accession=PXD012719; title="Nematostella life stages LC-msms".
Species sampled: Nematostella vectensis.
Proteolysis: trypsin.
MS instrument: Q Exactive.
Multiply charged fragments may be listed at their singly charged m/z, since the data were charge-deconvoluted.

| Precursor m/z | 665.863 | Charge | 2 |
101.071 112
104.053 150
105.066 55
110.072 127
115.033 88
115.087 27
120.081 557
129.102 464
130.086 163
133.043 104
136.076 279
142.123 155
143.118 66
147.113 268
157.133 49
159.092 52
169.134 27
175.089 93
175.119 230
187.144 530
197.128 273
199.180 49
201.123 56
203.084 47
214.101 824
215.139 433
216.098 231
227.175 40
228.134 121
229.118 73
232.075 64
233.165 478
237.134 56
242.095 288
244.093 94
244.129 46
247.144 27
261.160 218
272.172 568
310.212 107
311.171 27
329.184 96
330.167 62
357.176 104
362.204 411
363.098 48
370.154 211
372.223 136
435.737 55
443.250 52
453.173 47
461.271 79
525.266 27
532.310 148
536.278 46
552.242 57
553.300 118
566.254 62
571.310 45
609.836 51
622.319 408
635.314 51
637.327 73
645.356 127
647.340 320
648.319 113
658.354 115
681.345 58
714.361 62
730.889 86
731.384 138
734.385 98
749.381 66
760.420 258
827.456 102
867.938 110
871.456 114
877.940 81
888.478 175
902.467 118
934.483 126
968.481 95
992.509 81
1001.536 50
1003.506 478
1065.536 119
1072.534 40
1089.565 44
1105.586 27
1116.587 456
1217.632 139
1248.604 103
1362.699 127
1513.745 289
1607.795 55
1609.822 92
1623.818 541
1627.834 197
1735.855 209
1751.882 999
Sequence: ITLDQIDAVSQK
Confidence: 99%
Alternative assignments: -
Modified residues: none
Chemical formula: C57H99N15O21
Matched intensity: 32%
Cleavages seen: 10 of 11
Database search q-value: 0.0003
Protein match: DNA primase large subunit (NEMVEDRAFT_v1g179624, A7RM38)
Species: Nematostella vectensis
Observed mass: 1329.711 Da
Order not shown by the fragments: S10-Q11
Fragment assignments:
101.071: Imm-Q
129.102: y1-H2O
130.086: y1-NH3
147.113: y1
187.144: a2
197.128: b2-H2O
215.139: b2
310.212: b3-H2O
330.167: int TLD
357.176: int LDQ
362.204: y3
435.737: y8-H2O(2+)
443.250: b4
461.271: y4
532.310: y5
553.300: b5-H2O
571.310: b5
647.340: y6
760.420: y7
871.456: y8-NH3
888.478: y8
1003.506: y9
1116.587: y10
1217.632: y11